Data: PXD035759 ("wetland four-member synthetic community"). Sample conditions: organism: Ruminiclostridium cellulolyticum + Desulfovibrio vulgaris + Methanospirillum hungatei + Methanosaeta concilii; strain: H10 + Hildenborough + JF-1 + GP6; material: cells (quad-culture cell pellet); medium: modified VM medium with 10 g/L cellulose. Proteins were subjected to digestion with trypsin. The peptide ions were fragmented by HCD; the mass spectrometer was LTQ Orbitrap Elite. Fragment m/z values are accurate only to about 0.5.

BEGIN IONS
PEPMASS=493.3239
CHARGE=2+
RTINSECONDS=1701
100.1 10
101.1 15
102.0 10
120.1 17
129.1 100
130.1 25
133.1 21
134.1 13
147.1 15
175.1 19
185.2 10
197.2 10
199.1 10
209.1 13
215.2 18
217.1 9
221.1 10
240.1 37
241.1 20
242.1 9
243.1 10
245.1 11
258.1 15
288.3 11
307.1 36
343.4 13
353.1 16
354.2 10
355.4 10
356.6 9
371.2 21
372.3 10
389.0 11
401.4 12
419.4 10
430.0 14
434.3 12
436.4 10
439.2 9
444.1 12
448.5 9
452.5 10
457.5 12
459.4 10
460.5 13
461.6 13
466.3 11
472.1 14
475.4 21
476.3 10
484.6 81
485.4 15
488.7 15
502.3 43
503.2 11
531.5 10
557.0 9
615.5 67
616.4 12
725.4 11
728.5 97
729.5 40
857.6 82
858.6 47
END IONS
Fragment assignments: 101.1 a1+, 175.1 y1+, 240.1 b2-H2O+, 258.1 b2+, 288.3 y2+, 371.2 b3+, 401.4 y3+, 466.3 b4-H2O+, 484.6 precursor-H2O++, 502.3 y4+, 503.2 y4+ 13C, 615.5 y5+, 616.4 y5+ 13C, 728.5 y6+, 729.5 y6+ 13C, 857.6 y7+, 858.6 y7+ 13C
Putative IDs: {"KEIITILR": "secure"}
Mods: none
Elemental formula: C45H84N12O12
Precursor error: +0.1 ppm
Bonds covered: 7 of 7
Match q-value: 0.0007
Precursor neutral mass: 984.633 Da
Stretches of unproven order: none